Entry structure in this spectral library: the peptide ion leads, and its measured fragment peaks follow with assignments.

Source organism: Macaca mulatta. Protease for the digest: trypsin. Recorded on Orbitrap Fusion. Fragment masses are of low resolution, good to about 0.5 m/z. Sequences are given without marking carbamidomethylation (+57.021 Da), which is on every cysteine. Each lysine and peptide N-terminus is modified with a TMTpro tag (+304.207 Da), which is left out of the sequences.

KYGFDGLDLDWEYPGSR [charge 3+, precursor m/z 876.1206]
* pic 451.33 / 181
* pic 579.25 / 403 "y5"
* pic 580.27 / 172 "y5 iso1"
* pic 610.36 / 1000 "b5²⁺ or y10-H2O²⁺"
* pic 610.89 / 520
* pic 752.92 / 622 "b8²⁺"
* pic 753.43 / 417
* pic 754.03 / 205
* pic 795.40 / 264
* pic 796.39 / 222
* pic 836.64 / 171
* pic 847.68 / 164
* pic 849.74 / 175
* pic 850.97 / 215
* pic 855.70 / 216
* pic 858.46 / 177
* pic 860.73 / 181
* pic 865.45 / 205
* pic 866.97 / 679 "b10²⁺"
* pic 894.43 / 853 "y7"
* pic 895.44 / 337 "y7 iso1"
* pic 900.71 / 279 "b2"
* pic 902.51 / 184
* pic 903.01 / 460
* pic 903.51 / 226
* pic 903.96 / 193
* pic 913.60 / 172
* pic 915.57 / 230
* pic 918.41 / 240
* pic 920.03 / 236
* pic 925.71 / 201
* pic 931.73 / 271
* pic 932.79 / 242
* pic 937.23 / 261
* pic 939.22 / 312
* pic 950.57 / 174
* pic 953.67 / 219
* pic 955.15 / 166
* pic 957.08 / 222
* pic 957.96 / 307
* pic 958.62 / 257
* pic 959.61 / 171
* pic 960.16 / 254 "b11²⁺"
* pic 960.90 / 192
* pic 961.36 / 329
* pic 967.51 / 207
* pic 978.88 / 226
* pic 995.45 / 324
* pic 996.49 / 198
* pic 1024.67 / 536 "b12²⁺"
* pic 1025.15 / 344
* pic 1060.78 / 370
* pic 1061.22 / 203
* pic 1062.64 / 218
* pic 1106.60 / 200
* pic 1122.53 / 412 "y9"
* pic 1123.53 / 300 "y9 iso1"
* pic 1235.23 / 431
* pic 1235.70 / 473
* pic 1236.20 / 593
* pic 1236.65 / 650
* pic 1237.26 / 343
* pic 1407.74 / 577 "y12"
* pic 1408.70 / 353 "y12 iso1"
Est. probability: 0.99

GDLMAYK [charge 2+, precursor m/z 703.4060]
* pic 451.37 / 555 "y1"
* pic 477.30 / 880 "b2"
* pic 590.39 / 495 "b3"
* pic 614.45 / 471 "y2"
* pic 626.36 / 178
* pic 656.03 / 129
* pic 667.13 / 98
* pic 667.87 / 94
* pic 668.42 / 88 "y3-NH3"
* pic 670.83 / 109
* pic 671.35 / 134
* pic 674.43 / 107
* pic 685.12 / 126
* pic 685.47 / 533 "y3"
* pic 686.46 / 134 "y3 iso1"
* pic 689.77 / 147
* pic 691.80 / 112
* pic 693.00 / 131
* pic 693.44 / 100 "a4"
* pic 694.41 / 292 "prec-H2O²⁺"
* pic 694.79 / 200
* pic 695.40 / 148
* pic 721.43 / 353 "b4"
* pic 734.04 / 96
* pic 741.29 / 239
* pic 745.35 / 95
* pic 767.03 / 91
* pic 775.21 / 89
* pic 777.42 / 88
* pic 779.32 / 220
* pic 780.41 / 110
* pic 781.64 / 104
* pic 782.02 / 104
* pic 783.48 / 146
* pic 784.41 / 105
* pic 785.34 / 94
* pic 792.43 / 503 "b5"
* pic 793.35 / 146 "b5 iso1"
* pic 795.48 / 115
* pic 797.37 / 88
* pic 810.44 / 112
* pic 811.05 / 109
* pic 816.53 / 386 "y4"
* pic 820.31 / 102
* pic 863.91 / 96
* pic 929.56 / 800 "y5"
* pic 930.65 / 210 "y5 iso1"
* pic 955.51 / 448 "b6"
* pic 956.41 / 94 "b6 iso1"
* pic 1044.66 / 91 "y6"
* pic 1101.64 / 102
* pic 1173.55 / 146
* pic 1176.77 / 204
* pic 1230.70 / 136
* pic 1242.64 / 111
* pic 1243.71 / 444
* pic 1244.71 / 1000
* pic 1245.68 / 813
* pic 1246.70 / 574
* pic 1247.69 / 508
* pic 1248.76 / 554
* pic 1249.74 / 795
* pic 1250.72 / 728
* pic 1251.72 / 545
Est. probability: 0.99